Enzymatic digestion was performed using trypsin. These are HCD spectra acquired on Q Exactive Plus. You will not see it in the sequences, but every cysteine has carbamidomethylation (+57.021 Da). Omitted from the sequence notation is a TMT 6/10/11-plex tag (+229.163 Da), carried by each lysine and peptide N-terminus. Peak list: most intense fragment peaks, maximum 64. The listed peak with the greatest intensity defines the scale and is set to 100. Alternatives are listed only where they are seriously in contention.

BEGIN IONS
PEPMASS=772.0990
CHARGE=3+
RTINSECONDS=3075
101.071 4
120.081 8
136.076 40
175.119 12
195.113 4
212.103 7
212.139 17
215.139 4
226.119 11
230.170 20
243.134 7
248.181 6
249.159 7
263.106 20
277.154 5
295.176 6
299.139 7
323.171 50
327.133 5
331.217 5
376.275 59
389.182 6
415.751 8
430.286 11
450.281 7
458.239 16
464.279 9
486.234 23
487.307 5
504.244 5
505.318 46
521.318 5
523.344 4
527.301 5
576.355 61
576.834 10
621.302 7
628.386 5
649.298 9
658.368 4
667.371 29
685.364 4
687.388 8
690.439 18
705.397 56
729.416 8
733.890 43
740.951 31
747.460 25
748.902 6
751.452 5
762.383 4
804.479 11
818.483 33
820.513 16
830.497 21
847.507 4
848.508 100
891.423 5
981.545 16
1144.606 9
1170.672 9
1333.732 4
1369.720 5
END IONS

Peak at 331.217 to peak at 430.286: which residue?
The residue mass of valine (V) is 99.068, which matches the gap of 99.069.

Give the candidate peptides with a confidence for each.
1. TVFLGTPPQYYLEAEK (confidence 99%)

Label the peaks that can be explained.
376.28 y1 | 505.32 y2 | 576.36 y3 | 705.40 y4 | 818.48 y5 | 981.55 y6 | 1144.61 y7 | 1369.72 y9 | 685.36 y9^2 | 733.89 y10^2 | 331.22 b1 | 430.29 b2 | 690.44 b4 | 747.46 b5 | 848.51 b6 | 1170.67 b9 | 1333.73 b10 | 487.31 y2-H2O | 687.39 y4-H2O | 830.50 b6-H2O | 820.51 a6 | 195.11 internal-PP | 215.14 internal-LE-CO | 226.12 internal-PQ | 243.13 internal-LE | 249.16 internal-YL-CO | 277.15 internal-YL | 299.14 internal-YY-CO | 323.17 internal-PPQ | 327.13 internal-YY | 389.18 internal-PQY | 486.23 internal-PPQY | 649.30 internal-PPQYY | 762.38 internal-PPQYYL | 101.07 Q immonium | 120.08 F immonium | 136.08 Y immonium | 230.17 whole tag

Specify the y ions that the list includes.
y1, y2, y3, y4, y5, y6, y7, y9 and y10.

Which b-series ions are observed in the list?
b1, b2, b4, b5, b6, b9 and b10.